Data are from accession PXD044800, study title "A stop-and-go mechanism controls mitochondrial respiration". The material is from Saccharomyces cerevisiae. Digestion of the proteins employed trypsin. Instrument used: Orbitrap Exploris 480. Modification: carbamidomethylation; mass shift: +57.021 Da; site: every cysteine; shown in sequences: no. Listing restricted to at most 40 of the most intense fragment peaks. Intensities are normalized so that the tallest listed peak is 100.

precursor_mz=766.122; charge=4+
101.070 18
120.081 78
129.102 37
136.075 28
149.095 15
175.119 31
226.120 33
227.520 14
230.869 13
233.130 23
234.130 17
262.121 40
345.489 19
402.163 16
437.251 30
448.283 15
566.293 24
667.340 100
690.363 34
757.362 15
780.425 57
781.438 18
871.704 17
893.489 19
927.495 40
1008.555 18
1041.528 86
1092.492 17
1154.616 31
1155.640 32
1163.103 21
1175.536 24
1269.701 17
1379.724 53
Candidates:
- DGQTNWYNITVFNEPQINFLTEYVR - fairly confident
Modified residues: none
Elemental formula: C140H201N35O43
Bonds covered: 11 of 24
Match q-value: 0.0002
Protein match: Single-stranded DNA-binding protein RIM1, mitochondrial (RIM1, P32445)
Taxon: Saccharomyces cerevisiae
Ion assignments:
175.119  y1
437.251  y3
566.293  y4
667.340  y5
780.425  y6
927.495  y7
1041.528  y8
1154.616  y9
1379.724  y11
690.363  y11^2
402.163  b4
1092.492  b9
226.120  internal PQ
262.121  internal FN
101.070  imm(Q)
120.081  imm(F)
136.075  imm(Y)